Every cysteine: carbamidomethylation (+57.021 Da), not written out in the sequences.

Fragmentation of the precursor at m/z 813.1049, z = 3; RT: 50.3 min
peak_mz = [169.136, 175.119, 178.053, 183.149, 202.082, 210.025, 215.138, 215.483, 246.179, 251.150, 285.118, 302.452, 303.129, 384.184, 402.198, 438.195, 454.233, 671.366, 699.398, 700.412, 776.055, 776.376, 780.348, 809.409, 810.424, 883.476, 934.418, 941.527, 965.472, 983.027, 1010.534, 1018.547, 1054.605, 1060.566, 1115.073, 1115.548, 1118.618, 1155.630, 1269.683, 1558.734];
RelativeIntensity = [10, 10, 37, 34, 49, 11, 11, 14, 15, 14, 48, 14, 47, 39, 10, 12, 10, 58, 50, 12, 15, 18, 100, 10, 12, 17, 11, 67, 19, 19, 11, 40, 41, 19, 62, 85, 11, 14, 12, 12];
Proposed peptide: SNTVASLHTEKNTLELSN(-nh3)GVIVK
Estimated probability: 0.35
Close rivals: another sequence or form (0.65)
Peak annotations: 202.082 = b2, 215.138 = TL internal, 246.179 = y2, 251.150 = LH internal, 285.118 = b3-18, 303.129 = b3, 384.184 = b4-18, 402.198 = b4, 699.398 = y7, 941.527 = y9, 983.027 = y18^2+, 1018.547 = y19^2+, 1054.605 = y10, 1118.618 = y21^2+, 1269.683 = y12

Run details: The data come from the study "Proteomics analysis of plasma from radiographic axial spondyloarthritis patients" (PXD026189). Origin (species): Homo sapiens. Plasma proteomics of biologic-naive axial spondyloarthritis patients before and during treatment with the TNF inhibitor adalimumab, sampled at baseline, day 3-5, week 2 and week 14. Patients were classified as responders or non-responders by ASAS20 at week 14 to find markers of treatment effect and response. Sample conditions: material: depleted plasma; time: baseline; treatment: none (pre-treatment); clinical group: axial spondyloarthritis, non-responder. For digestion, trypsin was used. These spectra were measured on Q Exactive HF.